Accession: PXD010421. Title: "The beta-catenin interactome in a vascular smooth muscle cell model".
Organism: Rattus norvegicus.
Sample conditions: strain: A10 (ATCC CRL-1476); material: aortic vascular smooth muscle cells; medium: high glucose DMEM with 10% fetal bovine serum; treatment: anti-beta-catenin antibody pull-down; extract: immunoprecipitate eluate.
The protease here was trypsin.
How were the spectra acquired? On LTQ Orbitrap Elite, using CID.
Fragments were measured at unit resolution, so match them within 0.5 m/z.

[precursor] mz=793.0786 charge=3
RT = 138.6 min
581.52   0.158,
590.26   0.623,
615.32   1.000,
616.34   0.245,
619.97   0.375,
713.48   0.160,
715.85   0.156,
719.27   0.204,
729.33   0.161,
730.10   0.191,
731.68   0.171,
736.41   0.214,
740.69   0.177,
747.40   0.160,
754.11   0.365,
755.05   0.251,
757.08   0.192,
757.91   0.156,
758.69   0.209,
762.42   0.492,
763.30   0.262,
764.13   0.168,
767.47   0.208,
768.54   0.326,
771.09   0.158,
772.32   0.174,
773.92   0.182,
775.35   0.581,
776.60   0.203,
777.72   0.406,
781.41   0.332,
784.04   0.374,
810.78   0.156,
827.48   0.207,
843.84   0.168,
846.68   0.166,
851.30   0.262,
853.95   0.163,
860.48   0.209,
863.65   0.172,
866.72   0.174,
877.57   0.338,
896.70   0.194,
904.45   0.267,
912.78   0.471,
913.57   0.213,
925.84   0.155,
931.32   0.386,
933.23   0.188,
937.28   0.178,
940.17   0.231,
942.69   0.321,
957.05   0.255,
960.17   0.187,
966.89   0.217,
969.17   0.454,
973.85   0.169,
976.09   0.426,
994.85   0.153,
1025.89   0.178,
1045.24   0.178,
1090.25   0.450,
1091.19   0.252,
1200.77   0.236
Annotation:
615.32,y_6
762.42,y_7
863.65,y_8
960.17,y_18++
1045.24,y_20++
772.32,b_8
942.69,b_10
616.34,y_6 M+1
763.30,y_7 M+1
Proposed sequence: (+57.02)-SSGVALSIAVGLLEC(+57.02)TFPNTGAR
Est. probability: 35%
Precursor neutral mass: 2376.214 Da